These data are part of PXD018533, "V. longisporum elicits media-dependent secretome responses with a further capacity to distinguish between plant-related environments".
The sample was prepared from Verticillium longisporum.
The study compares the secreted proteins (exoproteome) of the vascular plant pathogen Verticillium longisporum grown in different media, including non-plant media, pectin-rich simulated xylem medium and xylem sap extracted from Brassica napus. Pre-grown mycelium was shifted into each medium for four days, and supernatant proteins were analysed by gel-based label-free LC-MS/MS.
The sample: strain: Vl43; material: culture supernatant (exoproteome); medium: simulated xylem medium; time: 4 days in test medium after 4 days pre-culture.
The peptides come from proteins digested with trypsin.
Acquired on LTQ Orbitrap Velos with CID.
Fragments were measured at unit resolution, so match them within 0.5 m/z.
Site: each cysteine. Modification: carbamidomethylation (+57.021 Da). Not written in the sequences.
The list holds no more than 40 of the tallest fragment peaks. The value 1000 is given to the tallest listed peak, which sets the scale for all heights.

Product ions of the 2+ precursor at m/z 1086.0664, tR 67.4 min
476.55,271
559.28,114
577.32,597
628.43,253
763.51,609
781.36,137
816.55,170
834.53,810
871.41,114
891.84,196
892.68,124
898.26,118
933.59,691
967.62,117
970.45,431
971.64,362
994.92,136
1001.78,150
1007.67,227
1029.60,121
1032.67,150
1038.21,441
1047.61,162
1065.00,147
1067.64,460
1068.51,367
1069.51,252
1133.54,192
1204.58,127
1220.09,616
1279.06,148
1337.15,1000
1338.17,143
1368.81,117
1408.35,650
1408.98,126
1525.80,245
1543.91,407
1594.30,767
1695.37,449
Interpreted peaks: 476.55 y(4)+, 577.32 y(5)+ +T, 763.51 y(6)+ +W, 834.53 y(7)+ +A, 933.59 y(8)+ +V, 1133.54 y(10)+ +SL, 1204.58 y(11)+ +A, 1543.91 y(14)+ +PEI, 628.43 b(7)+, 967.62 b(10)+ +PEI, 1408.98 b(15)+, 559.28 y(5)-H2O+, 816.55 y(7)-H2O+, 1029.60 y(9)-NH3+, 1525.80 y(14)-H2O+
Peptide matches: {"(fo)-GLAAADTPEIASLVAWTETVK": "tentative"}
Neutral mass: 2170.118 Da